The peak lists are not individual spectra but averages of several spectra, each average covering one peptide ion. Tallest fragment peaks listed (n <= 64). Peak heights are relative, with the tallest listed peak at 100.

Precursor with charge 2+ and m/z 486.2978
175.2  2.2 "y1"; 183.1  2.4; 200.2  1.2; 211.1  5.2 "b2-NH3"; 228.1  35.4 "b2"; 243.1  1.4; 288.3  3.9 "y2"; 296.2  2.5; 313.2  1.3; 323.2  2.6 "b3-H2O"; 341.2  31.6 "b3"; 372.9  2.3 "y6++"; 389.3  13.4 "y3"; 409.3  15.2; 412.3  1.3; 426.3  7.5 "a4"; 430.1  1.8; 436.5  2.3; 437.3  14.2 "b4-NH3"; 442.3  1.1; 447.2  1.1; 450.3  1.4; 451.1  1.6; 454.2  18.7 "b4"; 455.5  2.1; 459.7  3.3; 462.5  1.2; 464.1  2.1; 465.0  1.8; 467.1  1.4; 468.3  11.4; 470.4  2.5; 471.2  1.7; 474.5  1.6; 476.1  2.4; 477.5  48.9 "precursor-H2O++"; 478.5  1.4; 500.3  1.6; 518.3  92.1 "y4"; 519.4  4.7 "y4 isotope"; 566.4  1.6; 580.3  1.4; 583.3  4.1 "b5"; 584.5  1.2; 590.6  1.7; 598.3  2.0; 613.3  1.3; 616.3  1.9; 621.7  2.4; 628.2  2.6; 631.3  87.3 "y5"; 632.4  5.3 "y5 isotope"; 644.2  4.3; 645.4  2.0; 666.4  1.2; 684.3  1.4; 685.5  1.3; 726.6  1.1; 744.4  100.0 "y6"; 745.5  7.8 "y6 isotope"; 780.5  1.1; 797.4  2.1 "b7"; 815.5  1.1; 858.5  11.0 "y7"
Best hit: INLIETLR
Estimated confidence: confident
Modifications: none
Chemical formula: C43H78N12O13

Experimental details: Source species: Schizosaccharomyces pombe. Fragmentation technique: CID. The fragment scans are low resolution (about ±0.5 m/z).